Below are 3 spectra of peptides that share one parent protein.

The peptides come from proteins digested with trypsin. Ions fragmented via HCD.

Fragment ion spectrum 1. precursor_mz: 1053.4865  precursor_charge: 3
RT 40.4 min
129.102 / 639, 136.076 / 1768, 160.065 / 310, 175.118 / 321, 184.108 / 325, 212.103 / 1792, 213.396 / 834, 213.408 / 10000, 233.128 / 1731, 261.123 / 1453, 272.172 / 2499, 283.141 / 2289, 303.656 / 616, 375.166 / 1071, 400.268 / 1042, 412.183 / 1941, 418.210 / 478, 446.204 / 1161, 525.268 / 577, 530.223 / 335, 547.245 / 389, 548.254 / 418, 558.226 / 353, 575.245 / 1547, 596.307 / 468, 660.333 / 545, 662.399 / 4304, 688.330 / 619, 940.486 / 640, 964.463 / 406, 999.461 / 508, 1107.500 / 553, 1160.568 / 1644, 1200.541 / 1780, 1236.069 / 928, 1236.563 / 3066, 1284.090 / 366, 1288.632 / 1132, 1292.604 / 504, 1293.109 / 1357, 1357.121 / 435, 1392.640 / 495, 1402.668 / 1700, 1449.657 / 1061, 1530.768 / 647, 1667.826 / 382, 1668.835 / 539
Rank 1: YPNAELAWC(+57.02)QEEHKNQGYYDYVKPR - 99%
Ion assignments:
129.102 / 639 (?), 136.076 / 1768 (immonium Y), 160.065 / 310 (?), 175.118 / 321 (y1), 184.108 / 325 (int PN-CO), 212.103 / 1792 (int PN), 213.396 / 834 (?), 213.408 / 10000 (?), 233.128 / 1731 (a2), 261.123 / 1453 (b2), 272.172 / 2499 (y2), 283.141 / 2289 (int PNA), 303.656 / 616 (?), 375.166 / 1071 (b3), 400.268 / 1042 (y3), 412.183 / 1941 (int PNAE), 418.210 / 478 (a4), 446.204 / 1161 (b4), 525.268 / 577 (int PNAEL), 530.223 / 335 (?), 547.245 / 389 (?), 548.254 / 418 (?), 558.226 / 353 (b5-NH3), 575.245 / 1547 (b5), 596.307 / 468 (int PNAELA), 660.333 / 545 (a6), 662.399 / 4304 (y5), 688.330 / 619 (b6), 940.486 / 640 (y7), 964.463 / 406 (?), 999.461 / 508 (?), 1107.500 / 553 (y17^2), 1160.568 / 1644 (y9), 1200.541 / 1780 (y18^2), 1236.069 / 928 (y19^2), 1236.563 / 3066 (?), 1284.090 / 366 (y20-NH3^2), 1288.632 / 1132 (y10), 1292.604 / 504 (y20^2), 1293.109 / 1357 (y20^2 M+1), 1357.121 / 435 (y21^2), 1392.640 / 495 (y22^2), 1402.668 / 1700 (y11), 1449.657 / 1061 (y23^2), 1530.768 / 647 (y12), 1667.826 / 382 (y13), 1668.835 / 539 (y13 M+1)

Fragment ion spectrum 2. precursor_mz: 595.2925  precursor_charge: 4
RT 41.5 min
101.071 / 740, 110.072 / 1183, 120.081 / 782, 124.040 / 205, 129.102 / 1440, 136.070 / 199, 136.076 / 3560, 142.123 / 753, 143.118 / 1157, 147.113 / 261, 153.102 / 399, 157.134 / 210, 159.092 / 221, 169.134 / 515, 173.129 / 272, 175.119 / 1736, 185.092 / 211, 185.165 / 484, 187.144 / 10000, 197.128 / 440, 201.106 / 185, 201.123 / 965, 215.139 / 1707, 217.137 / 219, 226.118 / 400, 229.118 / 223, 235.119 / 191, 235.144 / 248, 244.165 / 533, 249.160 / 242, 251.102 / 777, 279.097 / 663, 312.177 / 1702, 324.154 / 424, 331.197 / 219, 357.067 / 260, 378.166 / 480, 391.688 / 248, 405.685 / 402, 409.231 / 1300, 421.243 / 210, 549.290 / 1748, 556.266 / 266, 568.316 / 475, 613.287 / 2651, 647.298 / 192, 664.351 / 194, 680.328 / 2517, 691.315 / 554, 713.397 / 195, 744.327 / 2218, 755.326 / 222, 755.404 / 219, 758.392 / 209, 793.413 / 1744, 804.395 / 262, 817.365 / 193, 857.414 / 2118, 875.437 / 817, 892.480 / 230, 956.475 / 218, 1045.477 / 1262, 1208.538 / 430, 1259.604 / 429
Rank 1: TIIDKSSENGVDYVIMGM(+15.99)PHR - 99%
Ion assignments:
101.071 / 740 (?), 110.072 / 1183 (immonium H), 120.081 / 782 (?), 124.040 / 205 (?), 129.102 / 1440 (?), 136.070 / 199 (?), 136.076 / 3560 (immonium Y), 142.123 / 753 (?), 143.118 / 1157 (?), 147.113 / 261 (?), 153.102 / 399 (?), 157.134 / 210 (?), 159.092 / 221 (?), 169.134 / 515 (?), 173.129 / 272 (?), 175.119 / 1736 (y1), 185.092 / 211 (?), 185.165 / 484 (?), 187.144 / 10000 (a2), 197.128 / 440 (b2-H2O), 201.106 / 185 (?), 201.123 / 965 (int ID-CO), 215.139 / 1707 (b2), 217.137 / 219 (?), 226.118 / 400 (?), 229.118 / 223 (int ID), 235.119 / 191 (int PH), 235.144 / 248 (?), 244.165 / 533 (?), 249.160 / 242 (?), 251.102 / 777 (int DY-CO), 279.097 / 663 (int DY), 312.177 / 1702 (y2), 324.154 / 424 (?), 331.197 / 219 (?), 357.067 / 260 (?), 378.166 / 480 (int VDY), 391.688 / 248 (?), 405.685 / 402 (?), 409.231 / 1300 (y3), 421.243 / 210 (?), 549.290 / 1748 (y5-CH4SO), 556.266 / 266 (y4), 568.316 / 475 (?), 613.287 / 2651 (y5), 647.298 / 192 (?), 664.351 / 194 (?), 680.328 / 2517 (y6-CH4SO), 691.315 / 554 (?), 713.397 / 195 (?), 744.327 / 2218 (y6), 755.326 / 222 (?), 755.404 / 219 (?), 758.392 / 209 (?), 793.413 / 1744 (y7-CH4SO), 804.395 / 262 (?), 817.365 / 193 (y14^2), 857.414 / 2118 (y7), 875.437 / 817 (?), 892.480 / 230 (y8-CH4SO), 956.475 / 218 (y8), 1045.477 / 1262 (?), 1208.538 / 430 (?), 1259.604 / 429 (b12)

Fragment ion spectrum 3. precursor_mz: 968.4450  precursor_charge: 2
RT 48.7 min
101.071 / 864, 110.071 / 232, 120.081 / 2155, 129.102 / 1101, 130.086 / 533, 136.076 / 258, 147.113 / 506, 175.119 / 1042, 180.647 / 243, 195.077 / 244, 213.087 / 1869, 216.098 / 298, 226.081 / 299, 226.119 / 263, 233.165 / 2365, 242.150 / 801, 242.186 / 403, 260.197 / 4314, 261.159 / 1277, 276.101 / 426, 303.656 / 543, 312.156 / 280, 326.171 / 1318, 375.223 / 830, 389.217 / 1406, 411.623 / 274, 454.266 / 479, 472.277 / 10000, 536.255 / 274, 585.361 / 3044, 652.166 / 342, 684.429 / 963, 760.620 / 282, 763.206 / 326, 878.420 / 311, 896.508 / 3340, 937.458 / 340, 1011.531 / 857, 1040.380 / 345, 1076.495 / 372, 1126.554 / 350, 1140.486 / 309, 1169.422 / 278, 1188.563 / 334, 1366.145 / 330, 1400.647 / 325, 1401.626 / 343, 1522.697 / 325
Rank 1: FLQM(+15.99)C(+57.02)NDDPDVLPDLK - 99%
Ion assignments:
101.071 / 864 (immonium Q), 110.071 / 232 (?), 120.081 / 2155 (immonium F), 129.102 / 1101 (y1-H2O), 130.086 / 533 (y1-NH3), 136.076 / 258 (?), 147.113 / 506 (y1), 175.119 / 1042 (?), 180.647 / 243 (?), 195.077 / 244 (?), 213.087 / 1869 (int DP), 216.098 / 298 (?), 226.081 / 299 (?), 226.119 / 263 (?), 233.165 / 2365 (a2), 242.150 / 801 (int LQ), 242.186 / 403 (y2-H2O), 260.197 / 4314 (y2), 261.159 / 1277 (b2), 276.101 / 426 (int QM(+15.99)), 303.656 / 543 (?), 312.156 / 280 (int PDV), 326.171 / 1318 (int LPD), 375.223 / 830 (y3), 389.217 / 1406 (b3), 411.623 / 274 (?), 454.266 / 479 (y4-H2O), 472.277 / 10000 (y4), 536.255 / 274 (b4), 585.361 / 3044 (y5), 652.166 / 342 (?), 684.429 / 963 (y6), 760.620 / 282 (?), 763.206 / 326 (?), 878.420 / 311 (?), 896.508 / 3340 (y8), 937.458 / 340 (?), 1011.531 / 857 (y9), 1040.380 / 345 (b8), 1076.495 / 372 (?), 1126.554 / 350 (y10), 1140.486 / 309 (?), 1169.422 / 278 (?), 1188.563 / 334 (?), 1366.145 / 330 (?), 1400.647 / 325 (y12), 1401.626 / 343 (?), 1522.697 / 325 (?)

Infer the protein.
2-oxoglutarate dehydrogenase complex component E1 (OGDH, Q02218, Homo sapiens).

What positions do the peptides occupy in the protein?
TIIDKSSENGVDYVIMGMPHR (292-312), FLQMCNDDPDVLPDLK (798-813), YPNAELAWCQEEHKNQGYYDYVKPR (948-972).

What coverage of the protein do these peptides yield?
6% coverage, from 62 of 1023 residues.